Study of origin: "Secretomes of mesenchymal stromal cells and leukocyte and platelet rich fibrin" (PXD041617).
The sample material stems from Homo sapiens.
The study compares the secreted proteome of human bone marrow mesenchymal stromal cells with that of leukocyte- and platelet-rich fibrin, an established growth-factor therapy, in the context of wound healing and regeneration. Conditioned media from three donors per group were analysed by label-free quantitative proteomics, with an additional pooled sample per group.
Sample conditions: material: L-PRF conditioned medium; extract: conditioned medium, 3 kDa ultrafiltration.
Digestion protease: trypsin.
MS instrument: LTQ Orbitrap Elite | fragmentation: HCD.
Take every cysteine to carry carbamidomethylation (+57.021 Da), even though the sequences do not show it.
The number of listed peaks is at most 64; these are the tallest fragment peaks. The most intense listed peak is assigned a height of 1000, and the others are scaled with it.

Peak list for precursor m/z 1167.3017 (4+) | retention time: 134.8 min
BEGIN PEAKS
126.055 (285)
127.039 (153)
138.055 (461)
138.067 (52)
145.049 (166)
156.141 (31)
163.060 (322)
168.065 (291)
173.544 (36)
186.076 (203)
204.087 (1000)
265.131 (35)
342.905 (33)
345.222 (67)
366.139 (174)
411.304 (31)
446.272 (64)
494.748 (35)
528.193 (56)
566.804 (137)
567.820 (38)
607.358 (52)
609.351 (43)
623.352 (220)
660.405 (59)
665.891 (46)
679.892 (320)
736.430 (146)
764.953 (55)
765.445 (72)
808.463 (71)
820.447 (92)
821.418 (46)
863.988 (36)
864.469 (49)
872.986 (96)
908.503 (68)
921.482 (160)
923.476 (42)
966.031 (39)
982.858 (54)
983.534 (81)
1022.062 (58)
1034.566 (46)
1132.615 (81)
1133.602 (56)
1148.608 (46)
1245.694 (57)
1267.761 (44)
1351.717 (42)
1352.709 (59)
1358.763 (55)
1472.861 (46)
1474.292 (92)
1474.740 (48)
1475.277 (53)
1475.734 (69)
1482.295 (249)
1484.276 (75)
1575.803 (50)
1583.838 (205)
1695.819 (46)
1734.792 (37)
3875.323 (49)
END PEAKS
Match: LSLHRPALEDLLLGSEAN[Glycan:HexNAc2Hex8]LTCTLTGLR
Probability correct: 90%
PTMs: an N-glycan of composition HexNAc2Hex8 on N18 | Elemental formula: C192H325N39O91S | Calculated mass: 4665.1723 Da | Mass error: +1.1 ppm | Matched intensity: 68% | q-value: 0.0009 | Residues the ladder does not order: L1-R5, P6-D10, T22-L23, G25-R27
Assigned peaks:
ox HexNAc: 204.087
ox HexNAc fragment: 138.055
b12^2: 679.892
ox HexNAc-2H2O: 168.065
Y0^2: 1482.295
b11^2: 623.352
Y1^2: 1583.838
ox HexNAc-H2O: 186.076
ox HexHexNAc: 366.139
y8: 921.482
b13^2: 736.430
b10^2: 566.804
b16^2: 872.986
y7: 820.447
b10: 1132.615
b15^2: 808.463
y14-NH3: 1475.734
b17^2: 908.503
y3: 345.222
y4: 446.272
y6: 660.405
b19^2: 1022.062
b11: 1245.694
ox Hex2HexNAc: 528.193
b14^2: 764.953
b12: 1358.763
b5: 607.358
b16-NH3^2: 864.469
y14-H2O: 1474.740
y10: 1148.608
y9: 1034.566
b16-H2O^2: 863.988